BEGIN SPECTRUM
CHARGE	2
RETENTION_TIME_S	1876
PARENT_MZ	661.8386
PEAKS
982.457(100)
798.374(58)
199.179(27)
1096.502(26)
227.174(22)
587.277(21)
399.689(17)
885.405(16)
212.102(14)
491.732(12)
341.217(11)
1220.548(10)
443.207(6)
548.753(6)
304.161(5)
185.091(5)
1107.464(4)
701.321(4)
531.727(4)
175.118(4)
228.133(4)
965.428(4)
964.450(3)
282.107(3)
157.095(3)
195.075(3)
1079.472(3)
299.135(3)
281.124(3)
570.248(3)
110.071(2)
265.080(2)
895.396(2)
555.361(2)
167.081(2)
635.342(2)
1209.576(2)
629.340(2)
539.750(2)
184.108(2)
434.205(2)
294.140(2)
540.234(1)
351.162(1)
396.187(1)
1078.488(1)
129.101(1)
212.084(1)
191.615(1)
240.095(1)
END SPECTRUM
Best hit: LLNPSPNPGEER
Confidence: 0.99
Runners-up: none
Mods: none | Elemental formula: C56H91N17O20 | Calculated mass: 1321.6626 Da | Mass error: +0.0 ppm | Matched intensity: 90% | Source protein: Uncharacterized protein (TGME49_269290, S8GIN8) | Organism: Toxoplasma gondii | Neutral mass: 1321.663 Da | Residues whose order the peaks leave open: P8-E10
Fragment matches:
m/z 157.10: int(PS-CO)
m/z 167.08: int(PS-H2O)
m/z 175.12: y1
m/z 184.11: int(NP-CO)
m/z 185.09: int(PS)
m/z 199.18: a2
m/z 212.10: int(NP)
m/z 227.17: b2
m/z 228.13: int(LN)
m/z 281.12: int(NPS-H2O)
m/z 299.14: int(NPS)
m/z 304.16: y2
m/z 341.22: b3
m/z 351.16: y6++
m/z 396.19: int(NPSP)
m/z 399.69: y7++
m/z 434.21: y8-H2O++
m/z 443.21: y8++
m/z 491.73: y9++
m/z 539.75: y10-H2O++
m/z 540.23: y10-NH3++
m/z 548.75: y10++
m/z 570.25: y5-NH3
m/z 587.28: y5
m/z 701.32: y6
m/z 798.37: y7
m/z 885.41: y8
m/z 964.45: y9-H2O
m/z 965.43: y9-NH3
m/z 982.46: y9
m/z 1078.49: y10-H2O
m/z 1079.47: y10-NH3
m/z 1096.50: y10
m/z 1209.58: y11

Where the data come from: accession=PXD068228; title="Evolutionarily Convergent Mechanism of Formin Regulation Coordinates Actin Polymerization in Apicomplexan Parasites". This sample is of Toxoplasma gondii ME49 origin. Conditions of this sample: strain: ME49; extract: in-gel tryptic digest. Proteolytic enzyme: trypsin. The spectra were recorded on Orbitrap Eclipse.